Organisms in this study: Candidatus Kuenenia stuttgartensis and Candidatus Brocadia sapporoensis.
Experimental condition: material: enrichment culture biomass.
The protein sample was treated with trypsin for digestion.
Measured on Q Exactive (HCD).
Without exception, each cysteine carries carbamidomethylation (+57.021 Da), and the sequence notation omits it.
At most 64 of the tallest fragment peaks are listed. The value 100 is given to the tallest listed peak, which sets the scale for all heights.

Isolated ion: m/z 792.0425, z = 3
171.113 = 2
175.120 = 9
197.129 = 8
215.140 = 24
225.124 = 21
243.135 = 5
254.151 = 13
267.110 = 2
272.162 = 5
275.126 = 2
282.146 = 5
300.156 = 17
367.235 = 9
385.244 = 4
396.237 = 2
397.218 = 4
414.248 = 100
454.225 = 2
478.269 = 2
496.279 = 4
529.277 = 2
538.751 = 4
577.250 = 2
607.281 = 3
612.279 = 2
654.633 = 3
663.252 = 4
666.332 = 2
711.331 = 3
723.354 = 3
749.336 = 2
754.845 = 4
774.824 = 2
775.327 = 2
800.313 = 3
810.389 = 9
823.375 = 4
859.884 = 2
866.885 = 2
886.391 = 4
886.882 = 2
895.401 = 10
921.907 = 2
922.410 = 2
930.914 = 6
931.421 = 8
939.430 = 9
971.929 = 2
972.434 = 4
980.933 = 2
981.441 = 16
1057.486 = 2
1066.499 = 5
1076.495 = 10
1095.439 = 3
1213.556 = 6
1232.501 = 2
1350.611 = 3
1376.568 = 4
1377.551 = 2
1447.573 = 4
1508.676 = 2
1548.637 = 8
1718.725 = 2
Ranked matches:
- ELGITAGSHSAHHHESGHDPAAR - 99%
Mods: none; Theoretical neutral mass: 2373.0959 Da; Precursor mass error: +4.1 ppm; Intensity explained: 81%; Backbone bonds with an ion: 19 of 22; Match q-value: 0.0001; Observed mass: 2373.106 Da; Order not shown by the fragments: E1-L2, P20-A22
Fragment ions:
y4: 414.248
a2: 215.140
b2-H2O: 225.124
b3: 300.156
y19^2+: 981.441
y10: 1076.495
y17^2+: 895.401
y8: 810.389
y1: 175.120
y9: 939.430
y18^2+ isotope: 931.421
y11: 1213.556
y18^2+: 930.914
b2: 243.135
b3-H2O: 282.146
a3: 272.162
y21^2+: 1066.499
y14^2+: 754.845
y4-NH3: 397.218
b5-H2O: 496.279
internal LGIT: 385.244
y10^2+: 538.751
y15^2+: 823.375
y19-H2O^2+: 972.434
y17-H2O^2+: 886.391
y7: 723.354
y12: 1350.611
y11^2+: 607.281
y13^2+: 711.331
y5: 529.277
internal HH: 275.126
y9-NH3: 922.410
y16^2+: 866.885
internal LG: 171.113
y21-H2O^2+: 1057.486
b19^2+: 980.933
y4-H2O: 396.237
b19-H2O^2+: 971.929
y6: 666.332
internal HE: 267.110
y14: 1508.676
y18-H2O^2+: 921.907
y17-NH3^2+: 886.882